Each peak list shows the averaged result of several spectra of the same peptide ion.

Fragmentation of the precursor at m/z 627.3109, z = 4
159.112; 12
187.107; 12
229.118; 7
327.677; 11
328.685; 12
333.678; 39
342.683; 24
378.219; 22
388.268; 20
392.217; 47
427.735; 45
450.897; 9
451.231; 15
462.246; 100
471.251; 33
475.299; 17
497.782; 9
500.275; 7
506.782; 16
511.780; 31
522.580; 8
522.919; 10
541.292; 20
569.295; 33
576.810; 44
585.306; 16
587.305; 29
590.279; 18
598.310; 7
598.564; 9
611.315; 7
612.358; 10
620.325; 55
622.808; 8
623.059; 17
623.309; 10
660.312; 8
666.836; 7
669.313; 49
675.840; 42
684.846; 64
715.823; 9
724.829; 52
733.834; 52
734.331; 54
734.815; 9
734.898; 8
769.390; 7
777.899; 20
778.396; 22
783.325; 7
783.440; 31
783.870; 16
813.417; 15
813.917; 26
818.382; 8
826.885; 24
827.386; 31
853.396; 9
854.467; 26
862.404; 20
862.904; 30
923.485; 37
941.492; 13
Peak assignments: 159.112 [internal-SV-CO]; 187.107 [internal-SV]; 229.118 [internal-VE]; 333.678 [b5-H2O++]; 342.683 [b5++]; 388.268 [y2]; 392.217 [b6++]; 427.735 [b7++]; 462.246 [b8-H2O++]; 471.251 [b8++]; 475.299 [y3]; 500.275 [b3]; 506.782 [y8++]; 511.780 [b9-H2O++]; 522.580 [y13+++]; 522.919 [y13+++ 13C]; 541.292 [y9-H3PO4++]; 569.295 [b4-H2O]; 576.810 [y10-H3PO4++]; 585.306 [b10++]; 587.305 [b4]; 590.279 [y9++]; 612.358 [y4]; 620.325 [y11-H3PO4++]; 622.808 [parent-H2O++++]; 623.059 [parent-NH3++++]; 623.309 [parent-NH3++++ 13C]; 660.312 [y11-H2O++]; 669.313 [y11++]; 684.846 [y12-H3PO4++]; 724.829 [y12-H2O++]; 733.834 [y12++]; 734.331 [y12++ 13C]; 777.899 [y14-H3PO4++]; 778.396 [y14-H3PO4++ 13C]; 813.417 [y15-H3PO4++]; 813.917 [y15-H3PO4++ 13C]; 826.885 [y14++]; 827.386 [y14++ 13C]; 853.396 [y15-H2O++]; 854.467 [b7]; 862.404 [y15++]; 862.904 [y15++ 13C]; 923.485 [b8-H2O]; 941.492 [b8]
Hits:
1) (+144.10)-HAFSPVASVESAS(+79.97)GETLHSPK(+144.10) | 0.65
2) (+144.10)-HAFSPVASVESASGET(+79.97)LHSPK(+144.10) | 0.35
The site of the modification is ambiguous.
Protein: Alpha-2-HS-glycoprotein (Ahsg, P29699)

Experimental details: Species sampled: Mus musculus. How were the ions fragmented? By HCD.